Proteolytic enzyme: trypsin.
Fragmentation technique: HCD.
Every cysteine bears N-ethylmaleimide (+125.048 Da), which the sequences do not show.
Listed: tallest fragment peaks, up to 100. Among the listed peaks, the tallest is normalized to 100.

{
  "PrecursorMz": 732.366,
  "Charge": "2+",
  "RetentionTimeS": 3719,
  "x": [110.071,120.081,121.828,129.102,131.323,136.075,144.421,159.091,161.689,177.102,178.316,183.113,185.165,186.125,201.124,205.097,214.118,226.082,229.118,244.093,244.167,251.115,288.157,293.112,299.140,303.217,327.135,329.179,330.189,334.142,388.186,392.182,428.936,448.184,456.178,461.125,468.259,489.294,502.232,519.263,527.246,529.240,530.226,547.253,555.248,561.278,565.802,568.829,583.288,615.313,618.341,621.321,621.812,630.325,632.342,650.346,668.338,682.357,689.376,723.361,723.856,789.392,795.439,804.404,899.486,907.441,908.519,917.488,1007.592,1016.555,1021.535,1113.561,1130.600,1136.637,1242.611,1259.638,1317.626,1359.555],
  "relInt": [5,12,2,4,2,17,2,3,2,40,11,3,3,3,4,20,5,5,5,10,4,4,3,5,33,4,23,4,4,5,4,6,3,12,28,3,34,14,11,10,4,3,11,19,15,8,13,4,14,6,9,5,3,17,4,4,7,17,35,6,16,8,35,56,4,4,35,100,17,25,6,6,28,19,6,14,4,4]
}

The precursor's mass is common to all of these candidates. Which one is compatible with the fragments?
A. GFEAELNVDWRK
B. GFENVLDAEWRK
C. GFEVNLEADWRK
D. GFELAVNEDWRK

B
Matched ions (b and y): 9 for A, 16 for B, 13 for C and 9 for D.

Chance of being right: 0.99
Explained peaks: y7 = 917.488, y6 = 804.404, a2 = 177.102, y5 = 689.376, y9 = 1130.600, y8 = 1016.555, b2 = 205.097, b5 = 547.253, y10 2+ = 630.325, prec-NH3 2+ = 723.856, y10 = 1259.638, y3 = 489.294, y9 2+ = 565.802, immonium F = 120.081, b4 = 448.184, b5-NH3 = 530.226, internal EN = 244.093, y4 = 618.341, y10-NH3 = 1242.611, prec-H2O 2+ = 723.361, y10-H2O 2+ = 621.321, internal NV = 214.118, internal LD = 229.118, internal EN-H2O = 226.082, b3 = 334.142, y2 = 303.217, b11 = 1317.626, y1-H2O = 129.102, internal LD-CO = 201.124, y10-NH3 2+ = 621.812, b5-H2O = 529.240, internal NV-CO = 186.125, immonium W = 159.091